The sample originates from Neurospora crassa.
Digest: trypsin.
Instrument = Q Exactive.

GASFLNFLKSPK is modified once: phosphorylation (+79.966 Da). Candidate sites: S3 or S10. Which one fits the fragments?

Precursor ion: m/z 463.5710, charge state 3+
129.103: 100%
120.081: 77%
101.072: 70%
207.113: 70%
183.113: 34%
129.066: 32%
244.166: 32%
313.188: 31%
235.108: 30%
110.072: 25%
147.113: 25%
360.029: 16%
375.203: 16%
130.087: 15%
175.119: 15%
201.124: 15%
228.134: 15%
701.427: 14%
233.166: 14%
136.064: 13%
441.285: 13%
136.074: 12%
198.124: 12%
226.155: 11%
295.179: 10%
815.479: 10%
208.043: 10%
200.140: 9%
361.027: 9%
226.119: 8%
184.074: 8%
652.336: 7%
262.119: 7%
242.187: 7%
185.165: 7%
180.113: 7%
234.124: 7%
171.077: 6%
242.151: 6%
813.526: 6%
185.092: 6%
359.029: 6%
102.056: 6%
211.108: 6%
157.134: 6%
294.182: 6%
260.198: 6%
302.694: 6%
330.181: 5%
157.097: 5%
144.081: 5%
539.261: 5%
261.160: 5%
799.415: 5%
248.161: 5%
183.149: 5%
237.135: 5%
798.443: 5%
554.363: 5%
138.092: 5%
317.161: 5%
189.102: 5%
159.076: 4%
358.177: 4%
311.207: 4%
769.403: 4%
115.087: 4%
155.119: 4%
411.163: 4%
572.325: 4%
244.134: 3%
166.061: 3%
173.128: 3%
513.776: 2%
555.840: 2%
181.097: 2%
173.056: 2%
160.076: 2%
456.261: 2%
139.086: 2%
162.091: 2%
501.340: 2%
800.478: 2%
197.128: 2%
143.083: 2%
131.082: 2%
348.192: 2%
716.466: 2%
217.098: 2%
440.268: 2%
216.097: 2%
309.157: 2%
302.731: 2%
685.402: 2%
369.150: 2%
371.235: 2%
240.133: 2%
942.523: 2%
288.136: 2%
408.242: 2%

The observation of y4 at 539.261, y5 at 652.336 and y6 at 799.415 is consistent with S10 and inconsistent with S3. Assigned site S10: GASFLNFLKS(+79.97)PK.

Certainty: 99%
Ion assignments: a2 at 101.07, imm F at 120.08, b2 at 129.07, y1-18 at 129.10, y1-17 at 130.09, y1 at 147.11, y3-98^2 at 157.10, b3 at 216.10, y2-18 at 226.16, y2 at 244.17, y3-98 at 313.19, SFL-18 internal at 330.18, SFL internal at 348.19, FLN internal at 375.20, y7-98^2 at 408.24, y3 at 411.16, y4-98 at 441.29, y8^2 at 513.78, y4 at 539.26, y5-98 at 554.36, y5 at 652.34, y6-98 at 701.43, y6 at 799.42, y7-98 at 815.48